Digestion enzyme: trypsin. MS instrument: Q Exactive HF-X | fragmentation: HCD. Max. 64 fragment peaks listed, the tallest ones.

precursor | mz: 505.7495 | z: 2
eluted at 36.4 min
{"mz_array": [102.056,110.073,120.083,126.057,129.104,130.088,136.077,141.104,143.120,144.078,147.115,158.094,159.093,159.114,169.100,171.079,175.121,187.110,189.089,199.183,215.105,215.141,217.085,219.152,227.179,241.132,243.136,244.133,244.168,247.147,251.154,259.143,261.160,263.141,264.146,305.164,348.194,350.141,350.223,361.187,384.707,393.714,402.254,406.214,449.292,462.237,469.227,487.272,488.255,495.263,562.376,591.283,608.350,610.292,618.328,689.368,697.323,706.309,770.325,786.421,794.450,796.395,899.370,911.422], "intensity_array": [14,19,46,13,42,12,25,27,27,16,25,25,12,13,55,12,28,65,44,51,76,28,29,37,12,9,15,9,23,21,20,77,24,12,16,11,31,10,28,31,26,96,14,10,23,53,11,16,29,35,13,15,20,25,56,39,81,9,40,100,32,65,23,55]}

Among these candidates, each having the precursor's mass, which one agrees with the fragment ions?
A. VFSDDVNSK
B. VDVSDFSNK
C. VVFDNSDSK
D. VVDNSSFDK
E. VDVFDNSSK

Selected: B, VDVSDFSNK.

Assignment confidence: high
Identified fragments:
- y6, 697.323
- b2, 215.105
- a2, 187.110
- y7, 796.395
- y8, 911.422
- immonium F, 120.083
- y1-H2O, 129.104
- y4, 495.263
- y3, 348.194
- y5, 610.292
- y1, 147.115
- y2, 261.160
- y1-NH3, 130.088
- SDF internal, 350.141
- y2-NH3, 244.133